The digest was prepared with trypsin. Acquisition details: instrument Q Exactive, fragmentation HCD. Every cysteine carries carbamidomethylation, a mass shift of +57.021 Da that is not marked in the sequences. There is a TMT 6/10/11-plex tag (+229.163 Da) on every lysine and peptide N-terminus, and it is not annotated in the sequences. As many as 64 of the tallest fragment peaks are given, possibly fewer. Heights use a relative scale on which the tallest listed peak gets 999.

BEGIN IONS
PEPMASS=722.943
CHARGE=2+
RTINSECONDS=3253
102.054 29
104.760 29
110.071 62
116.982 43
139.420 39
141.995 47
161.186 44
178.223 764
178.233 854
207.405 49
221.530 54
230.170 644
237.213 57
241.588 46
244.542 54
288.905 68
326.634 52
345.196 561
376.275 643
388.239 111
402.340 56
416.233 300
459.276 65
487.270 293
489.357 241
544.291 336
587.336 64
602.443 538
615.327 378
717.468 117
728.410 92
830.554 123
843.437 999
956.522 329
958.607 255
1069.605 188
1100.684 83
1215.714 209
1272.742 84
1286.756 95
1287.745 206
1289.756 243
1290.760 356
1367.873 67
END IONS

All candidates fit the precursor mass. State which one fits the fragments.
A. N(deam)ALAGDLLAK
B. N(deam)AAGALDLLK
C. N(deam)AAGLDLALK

Option B: N(deam)AAGALDLLK. Looking at matched b and y ions, we get 5 for A, 16 for B and 10 for C.

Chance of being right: 0.99
Fragment assignments: 230.17 (tag ion); 345.20 (b1); 376.28 (y1); 388.24 (a2); 416.23 (b2); 459.28 (a3); 487.27 (b3); 489.36 (y2); 544.29 (b4); 587.34 (a5); 602.44 (y3); 615.33 (b5); 717.47 (y4); 728.41 (b6); 830.55 (y5); 843.44 (b7); 956.52 (b8); 958.61 (y7); 1069.61 (b9); 1100.68 (y9)